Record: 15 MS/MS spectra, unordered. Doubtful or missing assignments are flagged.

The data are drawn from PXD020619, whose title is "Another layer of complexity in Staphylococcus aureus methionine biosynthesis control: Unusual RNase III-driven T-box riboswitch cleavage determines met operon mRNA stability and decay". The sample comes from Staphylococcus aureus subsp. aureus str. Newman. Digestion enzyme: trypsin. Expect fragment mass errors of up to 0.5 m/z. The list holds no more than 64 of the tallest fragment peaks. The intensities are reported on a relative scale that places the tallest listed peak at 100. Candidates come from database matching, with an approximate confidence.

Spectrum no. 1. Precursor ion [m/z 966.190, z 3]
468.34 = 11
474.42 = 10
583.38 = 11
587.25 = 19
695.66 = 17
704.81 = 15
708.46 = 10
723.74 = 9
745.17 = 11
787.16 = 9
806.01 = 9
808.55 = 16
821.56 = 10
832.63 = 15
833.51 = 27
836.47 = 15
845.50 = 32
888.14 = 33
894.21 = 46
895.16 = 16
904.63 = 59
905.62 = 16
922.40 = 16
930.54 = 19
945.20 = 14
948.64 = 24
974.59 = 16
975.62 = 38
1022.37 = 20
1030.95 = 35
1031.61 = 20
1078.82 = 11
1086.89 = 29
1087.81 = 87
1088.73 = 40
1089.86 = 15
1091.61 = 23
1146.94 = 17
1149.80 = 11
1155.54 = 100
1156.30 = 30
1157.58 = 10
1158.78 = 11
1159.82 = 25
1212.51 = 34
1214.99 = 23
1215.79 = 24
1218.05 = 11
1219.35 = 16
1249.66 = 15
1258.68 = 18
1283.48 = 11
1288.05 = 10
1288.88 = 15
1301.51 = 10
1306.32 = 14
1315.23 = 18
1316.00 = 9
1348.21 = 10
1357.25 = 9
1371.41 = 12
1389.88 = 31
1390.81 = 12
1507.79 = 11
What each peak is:
468.34: y4
583.38: y5 +D
833.51: y7 +NK(+8.01)
904.63: y8 +A
975.62: y9 +A
1088.73: y10 +I
1159.82: y11 +A
1288.88: y12 +E
1389.88: y13 +T
695.66: y13 2+
745.17: y14 2+ +V
1030.95: y19 2+
1087.81: y20 2+ +L
1155.54: y21 2+ +K(+8.01)
1212.51: y22 2+ +I
894.21: y24 3+ +EQ
587.25: b5
836.47: b7 +K(+8.01)L
1507.79: b13
1157.58: b21 2+
1258.68: b23 2+ +DS
1315.23: b24 2+ +I
1078.82: y20-H2O 2+
1249.66: b23-H2O 2+
1306.32: b24-H2O 2+
808.55: a7 or y22 3+
905.62: y8 isotope
1390.81: y13 isotope
Peptide: SEEQIK(+8.01)LESLNEVTEAIAANK(+8.01)DSILK(+8.01)
Chance of being right: 99%
Other contenders: none close
Formula: C105[13C]18H210N26[15N]6O46 | Explained intensity: 57% | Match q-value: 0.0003

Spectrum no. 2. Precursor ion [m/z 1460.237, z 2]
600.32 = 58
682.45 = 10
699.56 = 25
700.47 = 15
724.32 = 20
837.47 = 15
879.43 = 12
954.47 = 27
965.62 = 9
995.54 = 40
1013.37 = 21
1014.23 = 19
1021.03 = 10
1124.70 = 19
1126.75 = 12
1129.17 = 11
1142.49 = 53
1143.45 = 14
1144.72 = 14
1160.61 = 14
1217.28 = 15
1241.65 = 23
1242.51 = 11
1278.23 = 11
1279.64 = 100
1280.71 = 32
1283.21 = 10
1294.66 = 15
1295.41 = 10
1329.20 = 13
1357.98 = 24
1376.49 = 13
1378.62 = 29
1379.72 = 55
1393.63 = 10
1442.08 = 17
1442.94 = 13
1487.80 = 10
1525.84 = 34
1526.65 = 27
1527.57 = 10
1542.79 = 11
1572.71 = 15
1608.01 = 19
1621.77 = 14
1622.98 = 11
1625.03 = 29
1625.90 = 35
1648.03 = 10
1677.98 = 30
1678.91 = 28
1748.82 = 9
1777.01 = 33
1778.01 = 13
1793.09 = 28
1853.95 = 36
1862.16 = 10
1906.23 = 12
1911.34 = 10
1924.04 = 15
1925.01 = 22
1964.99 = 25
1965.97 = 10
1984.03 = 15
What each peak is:
600.32: y6
699.56: y7 +V
954.47: y10 +AAI
1677.98: y16
1793.09: y17 +D
1906.23: y18 +I
1295.41: y24 2+
1013.37: b9
1126.75: b10 +I
1241.65: b11 +D
1964.99: b17
995.54: b9-H2O
682.45: b6-H2O or y7-NH3
1242.51: b11 isotope
1678.91: y16 isotope
1965.97: b17 isotope
Peptide: AEEEKLEAIIDGEFQFDAAIVPGVAEK picked at isotope +1
Chance of being right: 90%
Other contenders: none close
Formula: C131H204N30O45 | Explained intensity: 27% | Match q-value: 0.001

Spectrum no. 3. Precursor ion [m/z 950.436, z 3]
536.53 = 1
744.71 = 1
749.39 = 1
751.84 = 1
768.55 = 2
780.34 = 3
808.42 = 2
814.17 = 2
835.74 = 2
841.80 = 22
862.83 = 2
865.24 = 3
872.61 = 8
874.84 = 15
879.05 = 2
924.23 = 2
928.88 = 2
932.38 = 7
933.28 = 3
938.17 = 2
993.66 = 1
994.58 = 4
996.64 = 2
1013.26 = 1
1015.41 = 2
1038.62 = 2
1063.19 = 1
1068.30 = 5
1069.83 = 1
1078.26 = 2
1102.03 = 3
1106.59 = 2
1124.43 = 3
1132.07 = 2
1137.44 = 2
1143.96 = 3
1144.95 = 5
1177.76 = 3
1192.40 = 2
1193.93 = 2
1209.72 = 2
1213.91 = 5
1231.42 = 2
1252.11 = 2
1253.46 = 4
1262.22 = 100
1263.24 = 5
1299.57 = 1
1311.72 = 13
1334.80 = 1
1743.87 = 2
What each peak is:
768.55: y6
1743.87: y15
872.61: y15 2+
994.58: y17 2+ +ED
1068.30: y18 2+ +F
1213.91: y20 2+ +YQ
1262.22: y21 2+ +P
841.80: y21 3+
1311.72: y22 2+ +V
874.84: y22 3+
1106.59: b9
Peptide: INVPYQFEDGPGDHDYAYWDQAIK(+8.01)
Chance of being right: 90%
Other contenders: none close
Formula: C125[13C]6H177N29[15N]2O41 | Explained intensity: 66% | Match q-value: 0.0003

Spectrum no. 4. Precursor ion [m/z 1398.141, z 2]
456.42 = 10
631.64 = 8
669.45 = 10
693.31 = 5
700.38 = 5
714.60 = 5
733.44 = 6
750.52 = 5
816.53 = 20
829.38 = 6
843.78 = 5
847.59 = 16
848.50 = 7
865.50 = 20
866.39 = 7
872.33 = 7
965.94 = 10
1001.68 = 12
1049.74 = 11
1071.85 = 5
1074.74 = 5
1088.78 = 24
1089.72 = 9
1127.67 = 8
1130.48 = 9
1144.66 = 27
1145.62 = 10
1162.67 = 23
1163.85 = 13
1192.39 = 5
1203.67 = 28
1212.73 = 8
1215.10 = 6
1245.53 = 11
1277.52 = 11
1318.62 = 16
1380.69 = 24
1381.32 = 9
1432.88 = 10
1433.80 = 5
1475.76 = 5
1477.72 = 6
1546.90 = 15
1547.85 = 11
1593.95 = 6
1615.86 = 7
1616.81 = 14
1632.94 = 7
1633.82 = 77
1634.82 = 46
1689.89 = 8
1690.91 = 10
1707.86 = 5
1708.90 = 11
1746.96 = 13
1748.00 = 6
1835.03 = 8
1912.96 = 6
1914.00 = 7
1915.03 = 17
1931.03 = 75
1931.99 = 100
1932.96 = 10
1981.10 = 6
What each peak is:
456.42: y4
669.45: y6 +NV
816.53: y7 +F
1001.68: y9 +GQ
1088.78: y10 +S
1203.67: y11 +D
1318.62: y12 +D
1432.88: y13 +N
1546.90: y14 +N
1633.82: y15 +S
1746.96: y16 +I
1931.03: y18 +PS
965.94: y18 2+
750.52: b7
865.50: b8 +D
1049.74: b10 +PS
1162.67: b11 +I
1477.72: b14 +SNN
1707.86: b16 +DD
1615.86: y15-H2O
1616.81: y15-NH3
1912.96: y18-H2O
733.44: b7-NH3
847.59: b8-H2O
1144.66: b11-H2O
1689.89: b16-H2O
1690.91: b16-NH3
866.39: b8 isotope
1089.72: y10 isotope
1145.62: b11-H2O isotope
1163.85: b11 isotope
1433.80: y13 isotope
1547.85: y14 isotope
1634.82: y15 isotope
1748.00: y16 isotope
1931.99: y18 isotope
Peptide: ATSLFETDPSISNNDDSGQFNVVDSK(+8.01)
Chance of being right: 99%
Other contenders: none close
Formula: C111[13C]6H179N29[15N]2O48 | Explained intensity: 75% | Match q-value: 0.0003

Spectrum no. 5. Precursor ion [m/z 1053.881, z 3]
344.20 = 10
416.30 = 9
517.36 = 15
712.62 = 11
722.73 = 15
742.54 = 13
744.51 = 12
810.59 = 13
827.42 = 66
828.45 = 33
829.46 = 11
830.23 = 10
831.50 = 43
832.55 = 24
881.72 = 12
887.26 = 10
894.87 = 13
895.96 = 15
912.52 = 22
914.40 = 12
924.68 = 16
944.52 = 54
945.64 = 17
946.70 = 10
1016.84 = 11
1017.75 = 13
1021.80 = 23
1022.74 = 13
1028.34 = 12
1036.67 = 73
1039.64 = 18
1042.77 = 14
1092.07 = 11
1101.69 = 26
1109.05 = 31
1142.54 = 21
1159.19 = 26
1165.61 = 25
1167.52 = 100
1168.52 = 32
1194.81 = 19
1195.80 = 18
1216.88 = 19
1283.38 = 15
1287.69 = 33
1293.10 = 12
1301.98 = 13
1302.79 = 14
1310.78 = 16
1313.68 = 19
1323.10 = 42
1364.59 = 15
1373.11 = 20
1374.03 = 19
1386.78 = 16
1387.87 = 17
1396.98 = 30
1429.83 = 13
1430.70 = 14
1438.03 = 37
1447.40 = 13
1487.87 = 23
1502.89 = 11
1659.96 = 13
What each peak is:
416.30: y3 +FNK(+8.01)
517.36: y4 +T
744.51: y6 +NL
831.50: y7 +S
944.52: y8 +L
1386.78: y12
1487.87: y13 +T
1167.52: y21 2+
1216.88: y22 2+ +V
827.42: b7
924.68: b8 +P
1109.05: b20 2+
1373.11: b25 2+
1039.64: y9-H2O
828.45: b7 isotope
832.55: y7 isotope
945.64: y8 isotope
1387.87: y12 isotope
Peptide: DK(+8.01)ANYQVPYTITVNGTSQNILSNLTFNK(+8.01)
Chance of being right: 99%
Other contenders: none close
Formula: C127[13C]12H219N33[15N]4O46 | Explained intensity: 39% | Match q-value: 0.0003

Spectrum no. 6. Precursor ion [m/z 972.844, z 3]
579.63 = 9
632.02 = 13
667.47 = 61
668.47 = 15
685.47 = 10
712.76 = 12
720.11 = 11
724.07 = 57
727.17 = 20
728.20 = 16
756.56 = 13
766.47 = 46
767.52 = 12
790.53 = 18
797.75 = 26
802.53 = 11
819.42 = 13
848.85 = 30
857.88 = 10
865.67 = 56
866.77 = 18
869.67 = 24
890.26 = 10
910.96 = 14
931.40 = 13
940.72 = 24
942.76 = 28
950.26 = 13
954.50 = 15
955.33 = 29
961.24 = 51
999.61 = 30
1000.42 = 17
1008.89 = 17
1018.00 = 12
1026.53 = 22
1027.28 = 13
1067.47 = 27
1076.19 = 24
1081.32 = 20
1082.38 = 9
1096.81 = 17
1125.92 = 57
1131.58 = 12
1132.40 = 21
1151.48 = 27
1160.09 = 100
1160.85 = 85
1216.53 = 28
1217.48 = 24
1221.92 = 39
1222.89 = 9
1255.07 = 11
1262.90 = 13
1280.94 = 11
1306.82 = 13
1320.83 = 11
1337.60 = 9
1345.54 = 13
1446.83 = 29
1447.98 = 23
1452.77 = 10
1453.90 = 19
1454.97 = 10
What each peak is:
667.47: y6
766.47: y7 +V
865.67: y8 +V
1221.92: y12
1320.83: y13 +V
1081.32: y21 2+
1337.60: y27 2+
756.56: b8
869.67: b9 +L
1096.81: b11 +VQ
685.47: b14 2+ +N(+0.98)GT
848.85: b17 2+ +LNV
1076.19: b22 2+
1125.92: b23 2+ +V
961.24: b20-H2O 2+
668.47: y6 isotope
767.52: y7 isotope
866.77: y8 isotope
1222.89: y12 isotope
Peptide: SRGPSASLLVQN(+0.98)GTLNVGDAIVVGNTYGR
Chance of being right: 75%
Other contenders: SRGPSASLLVQNGTLN(+0.98)VGDAIVVGNTYGR - 5%
Localization is not certain.

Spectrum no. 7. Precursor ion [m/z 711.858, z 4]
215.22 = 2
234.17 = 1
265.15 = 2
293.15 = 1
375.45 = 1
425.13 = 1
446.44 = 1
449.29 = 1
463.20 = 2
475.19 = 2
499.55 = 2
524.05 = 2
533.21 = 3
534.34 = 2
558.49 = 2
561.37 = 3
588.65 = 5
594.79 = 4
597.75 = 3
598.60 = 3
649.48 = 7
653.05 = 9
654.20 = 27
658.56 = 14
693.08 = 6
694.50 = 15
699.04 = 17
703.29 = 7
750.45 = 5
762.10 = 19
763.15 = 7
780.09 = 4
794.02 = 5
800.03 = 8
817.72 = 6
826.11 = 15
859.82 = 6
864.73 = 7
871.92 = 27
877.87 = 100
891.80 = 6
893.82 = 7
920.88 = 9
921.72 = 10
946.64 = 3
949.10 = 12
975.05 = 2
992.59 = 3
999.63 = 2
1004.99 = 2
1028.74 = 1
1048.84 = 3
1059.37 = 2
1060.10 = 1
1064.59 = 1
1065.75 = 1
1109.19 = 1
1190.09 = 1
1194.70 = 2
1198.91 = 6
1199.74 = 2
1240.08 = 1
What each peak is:
654.20: y12 2+
762.10: y14 2+ +SQ
594.79: y16 3+ +MQ
949.10: y17 2+ +D
999.63: y18 2+ +T
699.04: y19 3+ +P
1198.91: y22 2+ +PGF
877.87: y24 3+ +PH
750.45: b7
597.75: b11 2+
992.59: b18 2+
653.05: b12-H2O 2+
826.11: y15 2+ or b15-H2O 2+
871.92: y24-NH3 3+ or y24-H2O 3+
Peptide: TLPHPGFPTDMQSQMMALLLTANGHK(+8.01)
Chance of being right: 99%
Other contenders: none close
Formula: C118[13C]6H198N32[15N]2O36S3 | Explained intensity: 58% | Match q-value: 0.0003

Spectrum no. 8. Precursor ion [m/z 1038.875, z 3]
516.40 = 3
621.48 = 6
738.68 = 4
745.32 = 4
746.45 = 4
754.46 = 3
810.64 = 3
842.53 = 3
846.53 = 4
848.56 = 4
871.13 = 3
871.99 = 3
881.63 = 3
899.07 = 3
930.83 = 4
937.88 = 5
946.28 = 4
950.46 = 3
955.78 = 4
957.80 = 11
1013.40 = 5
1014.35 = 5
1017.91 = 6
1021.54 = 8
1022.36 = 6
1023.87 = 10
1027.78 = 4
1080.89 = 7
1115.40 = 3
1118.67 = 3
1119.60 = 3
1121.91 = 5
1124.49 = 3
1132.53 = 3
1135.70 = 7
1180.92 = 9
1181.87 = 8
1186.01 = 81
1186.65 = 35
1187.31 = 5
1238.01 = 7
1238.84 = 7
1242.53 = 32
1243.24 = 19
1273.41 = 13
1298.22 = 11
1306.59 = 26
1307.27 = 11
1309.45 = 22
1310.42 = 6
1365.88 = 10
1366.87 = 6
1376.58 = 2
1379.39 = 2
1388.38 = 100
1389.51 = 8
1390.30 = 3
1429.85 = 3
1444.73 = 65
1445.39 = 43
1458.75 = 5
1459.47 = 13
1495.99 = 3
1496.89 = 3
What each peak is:
846.53: y6
957.80: y16 2+
1242.53: y21 2+
1306.59: y22 2+ +Q
1444.73: y24 2+ +IY
1186.01: b21 2+ or y20 2+
Peptide: VQIYQLPIVFGDSSK(+8.01)NETQITQWFEK(+8.01)
Chance of being right: 60%
Other contenders: none close

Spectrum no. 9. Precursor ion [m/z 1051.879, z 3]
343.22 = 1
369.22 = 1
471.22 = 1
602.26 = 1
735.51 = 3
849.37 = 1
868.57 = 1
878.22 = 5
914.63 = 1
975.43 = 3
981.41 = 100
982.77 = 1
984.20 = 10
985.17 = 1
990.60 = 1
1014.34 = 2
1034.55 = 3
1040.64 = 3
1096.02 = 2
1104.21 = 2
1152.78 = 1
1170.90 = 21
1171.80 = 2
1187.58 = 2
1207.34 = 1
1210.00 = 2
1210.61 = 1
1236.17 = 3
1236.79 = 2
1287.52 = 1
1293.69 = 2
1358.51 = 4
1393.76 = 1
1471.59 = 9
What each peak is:
735.51: y7
878.22: y16 2+
984.20: y18 2+ +PD
1040.64: y19 2+ +L
1170.90: y21 2+ +PY
1236.17: y22 2+ +M
1293.69: y23 2+ +D
1358.51: y24 2+ +E
1471.59: y26 2+ +PE
981.41: y26 3+
1014.34: y27 3+ +V
1187.58: b10
Peptide: IVPEEDMPYLPDGR(+10.01)PIDIMLNPLGVPSR(+10.01)
Chance of being right: 90%
Other contenders: none close
Formula: C128[13C]12H225N27[15N]8O42S2 | Explained intensity: 83% | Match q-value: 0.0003

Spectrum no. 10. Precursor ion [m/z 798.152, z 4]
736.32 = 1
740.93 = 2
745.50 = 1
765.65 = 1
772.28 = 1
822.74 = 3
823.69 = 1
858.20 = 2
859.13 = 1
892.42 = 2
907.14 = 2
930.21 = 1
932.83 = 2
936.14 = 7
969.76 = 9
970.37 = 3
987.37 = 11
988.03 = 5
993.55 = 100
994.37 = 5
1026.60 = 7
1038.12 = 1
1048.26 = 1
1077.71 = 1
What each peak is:
822.74: y13 2+
969.76: y24 3+
993.55: y25 3+ +A
987.37: y25-H2O 3+
Peptide: IVATSFDEIFDGK(+8.01)DHK(+8.01)FDYSLYELANK(+8.01)
Chance of being right: 90%
Other contenders: none close
Formula: C128[13C]18H213N27[15N]6O46 | Explained intensity: 72% | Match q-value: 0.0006

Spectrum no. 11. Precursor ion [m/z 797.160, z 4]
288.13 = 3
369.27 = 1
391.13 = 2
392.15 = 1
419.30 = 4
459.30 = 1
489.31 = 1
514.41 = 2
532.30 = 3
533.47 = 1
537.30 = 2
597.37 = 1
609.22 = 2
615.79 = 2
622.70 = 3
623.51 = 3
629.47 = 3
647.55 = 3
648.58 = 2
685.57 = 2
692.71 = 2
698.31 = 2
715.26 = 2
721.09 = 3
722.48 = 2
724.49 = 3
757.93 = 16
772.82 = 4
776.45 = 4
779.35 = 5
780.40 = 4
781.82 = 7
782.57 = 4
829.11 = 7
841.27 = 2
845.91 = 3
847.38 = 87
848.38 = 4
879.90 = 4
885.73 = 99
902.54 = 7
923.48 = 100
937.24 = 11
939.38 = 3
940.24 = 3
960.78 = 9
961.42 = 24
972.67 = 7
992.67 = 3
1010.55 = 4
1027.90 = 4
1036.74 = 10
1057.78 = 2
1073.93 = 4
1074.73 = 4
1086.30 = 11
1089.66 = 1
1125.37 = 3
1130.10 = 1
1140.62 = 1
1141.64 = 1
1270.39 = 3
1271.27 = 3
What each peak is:
829.11: y16 2+
937.24: y18 2+ +SE
1036.74: y20 2+ +QA
1086.30: y21 2+ +V
1270.39: y25 2+
847.38: y25 3+
885.73: y26 3+ +D
923.48: y27 3+ +I
960.78: y28 3+ +I
419.30: b4
532.30: b5 +I
288.13: b3-H2O
533.47: b5 isotope
Peptide: GTFIIDPDGVVQASEINADGIGR(+10.01)DASTLAHK(+8.01)
Chance of being right: 90%
Other contenders: none close
Formula: C124[13C]12H219N33[15N]6O48 | Explained intensity: 66% | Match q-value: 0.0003

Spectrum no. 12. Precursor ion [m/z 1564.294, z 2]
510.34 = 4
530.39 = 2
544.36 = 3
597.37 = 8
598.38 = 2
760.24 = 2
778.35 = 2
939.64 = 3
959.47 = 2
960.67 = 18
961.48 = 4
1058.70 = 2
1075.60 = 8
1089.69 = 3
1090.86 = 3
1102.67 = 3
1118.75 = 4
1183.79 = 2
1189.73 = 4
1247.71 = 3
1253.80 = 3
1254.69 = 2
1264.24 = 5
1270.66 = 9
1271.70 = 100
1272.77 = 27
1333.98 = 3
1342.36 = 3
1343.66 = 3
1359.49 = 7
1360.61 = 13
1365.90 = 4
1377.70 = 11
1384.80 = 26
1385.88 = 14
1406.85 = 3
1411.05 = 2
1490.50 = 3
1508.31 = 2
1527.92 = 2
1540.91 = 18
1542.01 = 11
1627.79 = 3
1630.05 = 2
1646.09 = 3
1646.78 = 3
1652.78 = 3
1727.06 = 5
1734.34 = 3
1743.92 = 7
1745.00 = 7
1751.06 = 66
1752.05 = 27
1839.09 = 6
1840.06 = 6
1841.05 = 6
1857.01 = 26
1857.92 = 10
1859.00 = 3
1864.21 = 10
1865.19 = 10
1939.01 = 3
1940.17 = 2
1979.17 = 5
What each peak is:
510.34: y4
597.37: y5 +S
960.67: y8 +SLY
1075.60: y9 +D
1271.70: y11 +PV
1384.80: y12 +I
1540.91: y14 +GV
1751.06: y16 +PI
1864.21: y17 +L
1979.17: y18 +D
961.48: b9
1377.70: b13
1743.92: b17
1857.01: b18 +I
1247.71: b12-NH3
1360.61: b13-NH3
1627.79: b16-NH3
1839.09: b18-H2O
598.38: y5 isotope
1272.77: y11 isotope
1385.88: y12 isotope
1542.01: y14 isotope
1745.00: b17 isotope
1752.05: y16 isotope
1857.92: b18 isotope
1865.19: y17 isotope
Peptide: GYALAEQNNTSDLPIGVIPVDSLYSPVER(+10.01)
Chance of being right: 90%
Other contenders: none close
Formula: C132[13C]6H217N31[15N]4O47 | Explained intensity: 78% | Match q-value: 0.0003

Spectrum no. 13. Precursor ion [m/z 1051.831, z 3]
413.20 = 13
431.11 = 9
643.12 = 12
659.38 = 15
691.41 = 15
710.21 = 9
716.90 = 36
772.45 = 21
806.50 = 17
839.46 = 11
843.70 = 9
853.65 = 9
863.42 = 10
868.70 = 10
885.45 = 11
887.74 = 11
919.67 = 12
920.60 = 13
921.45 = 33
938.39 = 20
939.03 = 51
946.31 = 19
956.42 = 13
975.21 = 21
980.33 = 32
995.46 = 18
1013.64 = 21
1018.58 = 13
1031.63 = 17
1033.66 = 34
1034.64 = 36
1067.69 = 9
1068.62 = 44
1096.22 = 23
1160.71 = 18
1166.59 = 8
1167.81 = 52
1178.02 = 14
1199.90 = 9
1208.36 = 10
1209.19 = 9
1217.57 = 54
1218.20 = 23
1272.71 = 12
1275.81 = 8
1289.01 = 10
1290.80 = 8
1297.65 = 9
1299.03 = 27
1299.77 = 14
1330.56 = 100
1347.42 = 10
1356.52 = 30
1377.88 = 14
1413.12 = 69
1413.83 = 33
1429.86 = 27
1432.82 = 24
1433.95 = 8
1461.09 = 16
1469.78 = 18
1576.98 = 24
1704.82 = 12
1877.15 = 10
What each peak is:
413.20: y4
659.38: y6 +MD
772.45: y7 +I
885.45: y8 +I
956.42: y9 +A
1432.82: y13
716.90: y13 2+
975.21: y18 2+
1031.63: y19 2+ +L
1096.22: y20 2+ +E
1160.71: y21 2+ +E
1217.57: y22 2+ +N
1299.03: y23 2+ +Y
1356.52: y24 2+ +N
1413.12: y25 2+ +N
1469.78: y26 2+ +I
980.33: y26 3+
938.39: y9-H2O
946.31: b8-NH3
1433.95: y13 isotope
Peptide: NTINNYNEELDSSNIPEHIAIIMDGNGR(+10.01)
Chance of being right: 99%
Other contenders: none close
Formula: C125[13C]6H207N35[15N]4O49S | Explained intensity: 37% | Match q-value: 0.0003

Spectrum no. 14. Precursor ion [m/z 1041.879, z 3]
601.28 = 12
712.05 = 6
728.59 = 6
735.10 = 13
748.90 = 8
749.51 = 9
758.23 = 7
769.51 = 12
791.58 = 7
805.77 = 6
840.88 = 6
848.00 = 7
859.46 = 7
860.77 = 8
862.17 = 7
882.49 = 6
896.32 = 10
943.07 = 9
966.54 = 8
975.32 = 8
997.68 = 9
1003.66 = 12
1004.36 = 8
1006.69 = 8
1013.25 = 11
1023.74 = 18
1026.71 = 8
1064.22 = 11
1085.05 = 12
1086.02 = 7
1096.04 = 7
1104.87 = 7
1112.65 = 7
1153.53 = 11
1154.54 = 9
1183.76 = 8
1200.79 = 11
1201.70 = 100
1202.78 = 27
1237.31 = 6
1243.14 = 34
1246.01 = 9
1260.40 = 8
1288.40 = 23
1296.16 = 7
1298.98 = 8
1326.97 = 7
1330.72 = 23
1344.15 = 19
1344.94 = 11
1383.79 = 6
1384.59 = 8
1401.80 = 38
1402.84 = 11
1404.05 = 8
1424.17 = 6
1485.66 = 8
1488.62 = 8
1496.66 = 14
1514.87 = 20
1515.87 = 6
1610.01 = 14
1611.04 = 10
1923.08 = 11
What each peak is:
859.46: y7
1003.66: y9 +GS
1201.70: y11 +PT
1330.72: y12 +E
1401.80: y13 +A
1514.87: y14 +I
758.23: y14 2+
1006.69: y19 2+
1064.22: y20 2+ +D
1288.40: y24 2+
943.07: y26 3+ +DK(+8.01)
966.54: y27 3+ +A
1004.36: y28 3+ +L
769.51: b7
882.49: b8 +L
997.68: b9 +D
1112.65: b10 +D
1610.01: b15
1923.08: b18 +IAE
1202.78: y11 isotope
1402.84: y13 isotope
1515.87: y14 isotope
1611.04: b15 isotope
Peptide: LLADK(+8.01)GYLDDVDGLIIAEPTGSGIYYAHK(+8.01)
Chance of being right: 99%
Other contenders: none close
Formula: C130[13C]12H219N29[15N]4O45 | Explained intensity: 50% | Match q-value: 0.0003

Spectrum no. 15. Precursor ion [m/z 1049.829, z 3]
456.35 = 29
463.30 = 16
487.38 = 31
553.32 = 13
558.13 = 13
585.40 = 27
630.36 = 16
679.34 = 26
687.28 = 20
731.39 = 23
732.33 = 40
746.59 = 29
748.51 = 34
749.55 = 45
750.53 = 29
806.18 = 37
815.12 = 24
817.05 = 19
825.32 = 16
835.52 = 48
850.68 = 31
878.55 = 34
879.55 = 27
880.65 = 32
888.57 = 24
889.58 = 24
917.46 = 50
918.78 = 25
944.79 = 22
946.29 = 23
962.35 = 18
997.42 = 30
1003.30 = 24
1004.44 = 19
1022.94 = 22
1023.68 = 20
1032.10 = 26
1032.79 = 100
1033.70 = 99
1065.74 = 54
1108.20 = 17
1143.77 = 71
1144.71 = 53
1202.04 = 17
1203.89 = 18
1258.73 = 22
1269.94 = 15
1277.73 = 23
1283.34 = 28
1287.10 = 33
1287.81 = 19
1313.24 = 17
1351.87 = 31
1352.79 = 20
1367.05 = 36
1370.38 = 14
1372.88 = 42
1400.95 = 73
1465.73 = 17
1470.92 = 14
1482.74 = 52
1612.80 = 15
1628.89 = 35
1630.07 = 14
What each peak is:
746.59: y6
917.46: y8 +GN
1143.77: y10 +PE
1258.73: y11 +D
1372.88: y12 +N
687.28: y12 2+
1367.05: y25 2+
1065.74: b11
1465.73: b15
1628.89: b16 +Y
815.12: b16 2+
888.57: b17 2+ +F
1003.30: b19 2+ +ND
1400.95: b27 2+
456.35: b5-NH3
835.52: b9-H2O
1277.73: b25-H2O 2+
1630.07: b16 isotope
Peptide: NMGIGAGDHLVSEALYFNDPEGNGIEVYR(+10.01)
Chance of being right: 90%
Other contenders: none close
Formula: C131[13C]6H205N33[15N]4O46S | Explained intensity: 33% | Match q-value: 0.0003